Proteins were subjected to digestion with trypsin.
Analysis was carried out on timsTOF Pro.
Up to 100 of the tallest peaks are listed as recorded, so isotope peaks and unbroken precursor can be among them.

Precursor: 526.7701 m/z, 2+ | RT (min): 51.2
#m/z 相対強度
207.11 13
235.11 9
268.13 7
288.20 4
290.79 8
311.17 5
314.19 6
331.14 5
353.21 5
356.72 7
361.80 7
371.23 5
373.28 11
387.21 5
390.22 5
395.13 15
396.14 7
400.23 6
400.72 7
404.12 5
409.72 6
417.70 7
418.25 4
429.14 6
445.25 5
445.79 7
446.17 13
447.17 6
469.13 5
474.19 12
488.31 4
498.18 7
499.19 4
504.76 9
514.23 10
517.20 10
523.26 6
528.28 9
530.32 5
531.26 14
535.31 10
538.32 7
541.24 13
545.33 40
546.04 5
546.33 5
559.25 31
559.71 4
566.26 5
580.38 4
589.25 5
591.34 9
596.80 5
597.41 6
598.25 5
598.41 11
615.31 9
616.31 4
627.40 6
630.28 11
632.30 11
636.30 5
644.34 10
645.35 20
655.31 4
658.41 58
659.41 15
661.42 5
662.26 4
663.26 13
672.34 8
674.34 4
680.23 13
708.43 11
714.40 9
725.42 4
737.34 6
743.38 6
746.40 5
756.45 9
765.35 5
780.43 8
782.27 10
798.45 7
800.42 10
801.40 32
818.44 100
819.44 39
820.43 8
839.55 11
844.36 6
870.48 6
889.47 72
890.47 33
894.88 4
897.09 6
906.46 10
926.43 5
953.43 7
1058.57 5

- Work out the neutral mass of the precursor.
  1051.526 Da, which is the difference m/z − 1.00728 multiplied by 2.

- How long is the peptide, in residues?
  Residue count: 9.

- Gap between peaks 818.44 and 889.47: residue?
  Delta = 71.03; match: alanine (A) (residue mass 71.04).

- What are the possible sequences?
  YAC(+57.02)IGDIIK
How sure: 99%

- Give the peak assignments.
  - 373.28: y3
- 488.31: y4
- 545.33: y5
- 658.41: y6
- 818.44: y7
- 409.72: y7++
- 889.47: y8
- 445.25: y8++
- 235.11: b2
- 395.13: b3
- 800.42: y7-H2O
- 801.40: y7-NH3
- 400.72: y7-H2O++
- 662.26: b6-H2O
- 207.11: a2
- 331.14: int. C(+57.02)IG
- 446.17: int. C(+57.02)IGD
- 819.44: y7 13C
- 820.43: y7 13C2
- 890.47: y8 13C

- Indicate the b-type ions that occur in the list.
  b2 and b3.